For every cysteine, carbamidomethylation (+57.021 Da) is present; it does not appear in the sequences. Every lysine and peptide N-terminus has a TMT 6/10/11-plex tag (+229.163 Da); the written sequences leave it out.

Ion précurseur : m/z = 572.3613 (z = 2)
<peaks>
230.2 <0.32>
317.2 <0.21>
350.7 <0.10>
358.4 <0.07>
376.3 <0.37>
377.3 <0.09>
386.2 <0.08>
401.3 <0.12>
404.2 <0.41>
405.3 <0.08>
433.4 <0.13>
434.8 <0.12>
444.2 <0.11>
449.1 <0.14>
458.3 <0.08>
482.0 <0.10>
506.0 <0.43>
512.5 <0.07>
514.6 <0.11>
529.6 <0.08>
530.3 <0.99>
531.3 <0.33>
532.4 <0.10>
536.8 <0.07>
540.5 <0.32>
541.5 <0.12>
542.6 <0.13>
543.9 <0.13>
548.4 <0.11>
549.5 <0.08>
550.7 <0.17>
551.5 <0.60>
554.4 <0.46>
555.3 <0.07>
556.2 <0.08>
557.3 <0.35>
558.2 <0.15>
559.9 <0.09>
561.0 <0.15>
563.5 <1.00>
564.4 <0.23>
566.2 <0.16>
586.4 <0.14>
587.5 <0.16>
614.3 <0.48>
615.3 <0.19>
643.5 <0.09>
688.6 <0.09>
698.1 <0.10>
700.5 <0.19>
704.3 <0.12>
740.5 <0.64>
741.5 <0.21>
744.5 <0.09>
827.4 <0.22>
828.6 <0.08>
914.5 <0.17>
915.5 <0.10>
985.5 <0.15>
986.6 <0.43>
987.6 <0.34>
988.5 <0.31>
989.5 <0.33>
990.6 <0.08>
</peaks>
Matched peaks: precursor-H2O++ (563.5) | y3 (530.3) | y5 (740.5) | b4 (614.3) | b2 (404.2) | y1 (376.3) | y3 isotope (531.3) | y6 (827.4) | y5 isotope (741.5) | b1 (317.2) | b4 isotope (615.3) | y2 (433.4) | y1 isotope (377.3) | y4 (643.5) | b2-H2O (386.2) | y6 isotope (828.6) | y1-H2O (358.4)
Shortlist:
1. SSPLPGK: 99%
Theoretical neutral mass: 1142.7065 Da; Intensity explained: 40%; Bonds covered: 6 of 6

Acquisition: The sample originates from Homo sapiens. Recorded for this sample: strain: OCI-AML3; material: cells. Protein digestion was performed with trypsin. Fragmentation method: CID. Low-resolution MS/MS; allow 0.5 m/z on fragment masses.